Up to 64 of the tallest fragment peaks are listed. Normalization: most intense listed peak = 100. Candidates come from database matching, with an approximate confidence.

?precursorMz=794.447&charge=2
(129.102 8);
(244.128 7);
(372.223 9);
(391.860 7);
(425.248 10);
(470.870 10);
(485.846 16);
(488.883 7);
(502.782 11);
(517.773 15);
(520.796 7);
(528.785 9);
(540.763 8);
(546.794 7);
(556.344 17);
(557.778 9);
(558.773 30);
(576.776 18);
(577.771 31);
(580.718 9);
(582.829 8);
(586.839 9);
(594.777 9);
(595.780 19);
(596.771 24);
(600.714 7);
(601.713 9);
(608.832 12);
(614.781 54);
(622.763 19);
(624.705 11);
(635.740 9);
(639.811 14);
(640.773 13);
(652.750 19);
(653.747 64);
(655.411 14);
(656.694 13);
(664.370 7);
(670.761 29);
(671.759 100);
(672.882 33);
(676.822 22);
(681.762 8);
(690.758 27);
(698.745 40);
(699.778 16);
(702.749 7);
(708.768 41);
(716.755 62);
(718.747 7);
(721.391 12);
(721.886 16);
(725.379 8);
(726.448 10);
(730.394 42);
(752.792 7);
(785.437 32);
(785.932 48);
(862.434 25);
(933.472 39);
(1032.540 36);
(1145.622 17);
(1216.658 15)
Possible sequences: {"KDKAIVAHNRHGNK": "near certain, 99%"}
Calculated mass: 1586.8754 Da
Intensity explained: 33%
Protein match: Platelet endothelial cell adhesion molecule (PECAM1, P16284)
Location: 274-287
Organism: Homo sapiens
Precursor neutral mass: 1586.879 Da
Order not shown by the fragments: N9-G12
Ions assigned: 725.379 is y6; 862.434 is y7; 933.472 is y8; 1032.540 is y9; 1145.622 is y10; 1216.658 is y11; 608.832 is y11²⁺; 672.882 is y12²⁺; 730.394 is y13²⁺; 244.128 is b2; 372.223 is b3; 556.344 is b5; 655.411 is b6; 726.448 is b7; 664.370 is b12²⁺; 721.391 is b13²⁺; 129.102 is y1-H2O; 721.886 is y13-NH3²⁺; 425.248 is b4-H2O; 785.437 is p-H2O²⁺; 785.932 is p-NH3²⁺

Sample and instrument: organism=Homo sapiens. HLA class I (W6/32) and class II (Tü39, L243) peptide complexes immunoaffinity purified from tissue; peptides analysed by reversed-phase nanoLC-MS/MS on LTQ Orbitrap, five technical replicates per sample; Proteome Discoverer search, unspecific cleavage, 5% FDR. The sample: material: tumor tissue; clinical group: clear cell renal cell carcinoma; extract: HLA class II peptides (Tü39 and L243 immunoprecipitation). Digestion enzyme: none used. Peptides were fragmented with HCD and the spectra were recorded on LTQ Orbitrap.